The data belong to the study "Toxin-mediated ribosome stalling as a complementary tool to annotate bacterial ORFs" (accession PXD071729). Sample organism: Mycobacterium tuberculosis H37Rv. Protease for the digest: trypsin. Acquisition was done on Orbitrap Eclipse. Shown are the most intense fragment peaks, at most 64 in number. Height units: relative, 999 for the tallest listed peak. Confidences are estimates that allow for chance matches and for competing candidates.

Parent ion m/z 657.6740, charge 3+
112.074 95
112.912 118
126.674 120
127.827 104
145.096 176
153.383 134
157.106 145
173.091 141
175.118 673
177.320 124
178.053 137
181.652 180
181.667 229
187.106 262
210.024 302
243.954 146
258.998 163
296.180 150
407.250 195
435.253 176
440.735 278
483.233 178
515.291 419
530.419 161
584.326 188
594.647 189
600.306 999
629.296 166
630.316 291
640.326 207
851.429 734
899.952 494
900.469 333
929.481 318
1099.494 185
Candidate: TAPPARPPSTDHIDKPDR (prob. 90%)
Mods: none | Error: +1.6 ppm | Matched intensity: 49% | Bond coverage: 6 of 17 | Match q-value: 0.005 | Observed mass: 1970.000 Da
Fragment annotation:
112.074 95 = ?
112.912 118 = ?
126.674 120 = ?
127.827 104 = ?
145.096 176 = a2
153.383 134 = ?
157.106 145 = y1-18
173.091 141 = b2
175.118 673 = y1
177.320 124 = ?
178.053 137 = ?
181.652 180 = ?
181.667 229 = ?
187.106 262 = ?
210.024 302 = ?
243.954 146 = ?
258.998 163 = ?
296.180 150 = ?
407.250 195 = ?
435.253 176 = ?
440.735 278 = y7^2
483.233 178 = ?
515.291 419 = y4
530.419 161 = ?
584.326 188 = ?
594.647 189 = ?
600.306 999 = y16^3
629.296 166 = ?
630.316 291 = y5
640.326 207 = ?
851.429 734 = y15^2
899.952 494 = y16^2
900.469 333 = ?
929.481 318 = ?
1099.494 185 = ?